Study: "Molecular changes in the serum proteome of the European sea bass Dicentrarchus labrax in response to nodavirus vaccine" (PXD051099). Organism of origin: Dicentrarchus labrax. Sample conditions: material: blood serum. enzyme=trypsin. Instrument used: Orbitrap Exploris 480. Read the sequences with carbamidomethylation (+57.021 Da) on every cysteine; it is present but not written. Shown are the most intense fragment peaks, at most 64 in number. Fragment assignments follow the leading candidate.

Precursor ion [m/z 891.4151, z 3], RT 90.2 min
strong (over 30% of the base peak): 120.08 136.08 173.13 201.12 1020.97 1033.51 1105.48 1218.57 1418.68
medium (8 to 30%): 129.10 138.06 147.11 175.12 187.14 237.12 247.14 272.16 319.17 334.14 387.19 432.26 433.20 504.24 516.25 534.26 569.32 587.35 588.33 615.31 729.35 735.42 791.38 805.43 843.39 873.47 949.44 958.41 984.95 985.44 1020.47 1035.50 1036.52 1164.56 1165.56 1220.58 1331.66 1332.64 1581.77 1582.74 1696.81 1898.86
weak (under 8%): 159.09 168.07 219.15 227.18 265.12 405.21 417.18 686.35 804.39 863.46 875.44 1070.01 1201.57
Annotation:
F immonium 120.08
Y immonium 136.08
a2 173.13
y1 175.12
b2 201.12
FV-CO internal 219.15
LI internal 227.18
FV internal 247.14
b3 272.16
y3 319.17
ADF internal 334.14
b4 387.19
y4 432.26
b5-H2O 516.25
b5 534.26
y5 569.32
b6-H2O 615.31
b7-H2O 686.35
y6 729.35
y13++ 791.38
y7 843.39
y17++ 949.44
y8 958.41
y18++ 984.95
y19++ 1020.47
y19++ isotope 1020.97
y20++ 1070.01
y9 1105.48
y10 1218.57
y11 1331.66
y12 1418.68
y13 1581.77
y14 1696.81
Putative peptide: TVADFVAAGGSDYSLIFDNCHLGSR
Reliability: confident
Formula: C116H174N32O39S | Monoisotopic mass: 2671.2337 Da | Precursor error: -3.8 ppm | Bonds covered: 20 of 24 | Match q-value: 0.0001 | From protein: Uncharacterized protein (LOC127362983, A0A8C4DQW5) | Protein positions: 123-147 | Species: Dicentrarchus labrax | Precursor neutral mass: 2671.223 Da | Order taken from the database: T1-V2, G9-S11, G23-S24